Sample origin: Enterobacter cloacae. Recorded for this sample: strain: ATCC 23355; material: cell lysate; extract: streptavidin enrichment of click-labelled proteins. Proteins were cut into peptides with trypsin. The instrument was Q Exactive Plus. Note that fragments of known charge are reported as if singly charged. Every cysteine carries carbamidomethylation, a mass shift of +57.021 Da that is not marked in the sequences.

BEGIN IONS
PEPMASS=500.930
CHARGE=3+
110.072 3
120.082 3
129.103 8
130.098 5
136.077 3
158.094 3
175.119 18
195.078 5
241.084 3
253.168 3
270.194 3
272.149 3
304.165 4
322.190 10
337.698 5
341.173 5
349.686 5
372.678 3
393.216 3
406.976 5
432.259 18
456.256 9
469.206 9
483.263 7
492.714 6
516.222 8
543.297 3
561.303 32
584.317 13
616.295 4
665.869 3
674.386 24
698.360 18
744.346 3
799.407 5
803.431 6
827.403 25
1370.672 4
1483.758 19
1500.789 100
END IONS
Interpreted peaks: 175.119 y(1) +R, 304.165 y(2) +E, 432.259 y(3) +K, 561.303 y(4) +E, 674.386 y(5) +L, 337.698 y(5) 2+, 803.431 y(6) +E, 616.295 y(10) 2+, 270.194 b(2) +IR, 456.256 b(4) +GE, 584.317 b(5) +Q, 698.360 b(6) +N, 349.686 b(6) 2+, 827.403 b(7) +E, 158.094 y(1)-NH3, 543.297 y(4)-H2O, 272.149 y(4)-H2O 2+, 393.216 y(6)-H2O 2+, 1370.672 y(11)-NH3, 253.168 b(2)-NH3, 341.173 b(6)-NH3 2+, 799.407 a(7), 1500.789 parent
Assignment: IRGEQNELEKER, probability 0.99
Mods: none | Chemical formula: C61H105N21O23 | Explained intensity: 75% | Bond coverage: 9 of 11 | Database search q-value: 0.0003